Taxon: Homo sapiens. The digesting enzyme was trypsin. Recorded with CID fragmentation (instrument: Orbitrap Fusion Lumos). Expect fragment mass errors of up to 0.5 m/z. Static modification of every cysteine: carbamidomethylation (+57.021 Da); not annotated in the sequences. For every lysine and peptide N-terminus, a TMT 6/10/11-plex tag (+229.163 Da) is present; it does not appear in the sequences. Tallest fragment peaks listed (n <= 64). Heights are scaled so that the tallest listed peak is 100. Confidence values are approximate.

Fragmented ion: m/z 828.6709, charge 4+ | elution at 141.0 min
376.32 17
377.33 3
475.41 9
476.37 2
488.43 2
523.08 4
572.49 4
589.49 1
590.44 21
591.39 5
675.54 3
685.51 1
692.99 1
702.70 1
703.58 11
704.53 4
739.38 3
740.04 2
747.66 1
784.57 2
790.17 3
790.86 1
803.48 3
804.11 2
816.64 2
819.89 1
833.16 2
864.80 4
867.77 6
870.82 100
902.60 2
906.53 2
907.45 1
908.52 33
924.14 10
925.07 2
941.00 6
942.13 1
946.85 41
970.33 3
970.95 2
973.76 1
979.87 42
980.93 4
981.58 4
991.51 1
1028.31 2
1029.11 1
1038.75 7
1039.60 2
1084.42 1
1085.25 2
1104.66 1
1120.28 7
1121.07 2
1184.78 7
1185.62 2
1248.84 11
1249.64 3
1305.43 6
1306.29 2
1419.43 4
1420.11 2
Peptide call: EM[Oxidation]AEIRDQMQQQLNDYEQLLDVK (confidence 70%); else EMAEIRDQM[Oxidation]QQQLNDYEQLLDVK (confidence 30%)
The fragments leave the site open.
From protein: Lamin-B1 (LMNB1, P20700) | Residues: 345-367 | Taxon: Homo sapiens | Measured neutral mass: 3310.654 Da
Fragment assignments, taking the likeliest candidate: 376.32 (y1+), 377.33 (y1+ isotope), 475.41 (y2+), 476.37 (y2+ isotope), 572.49 (y3-H2O+), 590.44 (y3+), 591.39 (y3+ isotope), 675.54 (b9++), 703.58 (y4+), 704.53 (y4+ isotope), 739.38 (b10++), 790.17 (y11++), 803.48 (b11++), 867.77 (b12++), 924.14 (b13++), 1120.28 (b16++), 1184.78 (b17++), 1248.84 (b18++), 1305.43 (b19++), 1419.43 (b21++)